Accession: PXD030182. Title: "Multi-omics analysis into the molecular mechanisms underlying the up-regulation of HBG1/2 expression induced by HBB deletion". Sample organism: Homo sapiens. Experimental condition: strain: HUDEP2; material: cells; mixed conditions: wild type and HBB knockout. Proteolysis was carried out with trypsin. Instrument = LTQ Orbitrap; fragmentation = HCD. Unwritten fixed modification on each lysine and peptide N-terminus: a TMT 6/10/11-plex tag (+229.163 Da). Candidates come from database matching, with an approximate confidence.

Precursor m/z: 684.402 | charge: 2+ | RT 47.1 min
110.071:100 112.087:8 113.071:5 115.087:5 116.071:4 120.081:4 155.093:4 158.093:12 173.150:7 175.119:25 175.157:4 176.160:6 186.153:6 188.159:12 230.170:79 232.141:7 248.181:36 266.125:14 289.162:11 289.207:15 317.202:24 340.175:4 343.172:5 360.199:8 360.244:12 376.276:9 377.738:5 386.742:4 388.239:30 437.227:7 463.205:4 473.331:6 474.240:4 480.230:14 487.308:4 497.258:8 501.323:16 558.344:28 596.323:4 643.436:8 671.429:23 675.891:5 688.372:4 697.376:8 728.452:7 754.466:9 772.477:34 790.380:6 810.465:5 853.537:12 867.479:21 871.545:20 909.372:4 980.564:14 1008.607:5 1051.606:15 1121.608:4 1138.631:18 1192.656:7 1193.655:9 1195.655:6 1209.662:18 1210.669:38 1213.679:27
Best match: SALGITVHQGR (prob. 99%)
Modified residues: only the fixed ones | Chemical formula: C56[13C]4H103N18[15N]O17 | Intensity explained: 67% | Bond coverage: 10 of 10 | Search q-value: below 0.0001 | Protein: Kelch-like ECH-associated protein 1 (KEAP1, Q14145) | Protein positions: 555-565 | Protein's organism: Homo sapiens | Residues the ladder does not order: none
What each peak is:
110.071 100 immonium H
112.087 8 immonium R-NH3
113.071 5 unassigned
115.087 5 unassigned
116.071 4 unassigned
120.081 4 unassigned
155.093 4 unassigned
158.093 12 y1-NH3
173.150 7 unassigned
175.119 25 y1
175.157 4 unassigned
176.160 6 unassigned
186.153 6 unassigned
188.159 12 unassigned
230.170 79 cleaved tag
232.141 7 y2
248.181 36 unassigned
266.125 14 internal-HQ
289.162 11 unassigned
289.207 15 a1
317.202 24 b1
340.175 4 unassigned
343.172 5 y3-NH3
360.199 8 y3
360.244 12 a2
376.276 9 unassigned
377.738 5 unassigned
386.742 4 unassigned
388.239 30 b2
437.227 7 unassigned
463.205 4 unassigned
473.331 6 a3
474.240 4 unassigned
480.230 14 y4-NH3
487.308 4 unassigned
497.258 8 y4
501.323 16 b3
558.344 28 b4
596.323 4 y5
643.436 8 a5
671.429 23 b5
675.891 5 precursor-NH3^2
688.372 4 unassigned
697.376 8 y6
728.452 7 unassigned
754.466 9 b6-H2O
772.477 34 b6
790.380 6 unassigned
810.465 5 y7
853.537 12 b7-H2O
867.479 21 y8
871.545 20 b7
909.372 4 unassigned
980.564 14 y9
1008.607 5 b8
1051.606 15 y10
1121.608 4 unassigned
1138.631 18 unassigned
1192.656 7 unassigned
1193.655 9 unassigned
1195.655 6 unassigned
1209.662 18 unassigned
1210.669 38 unassigned
1213.679 27 unassigned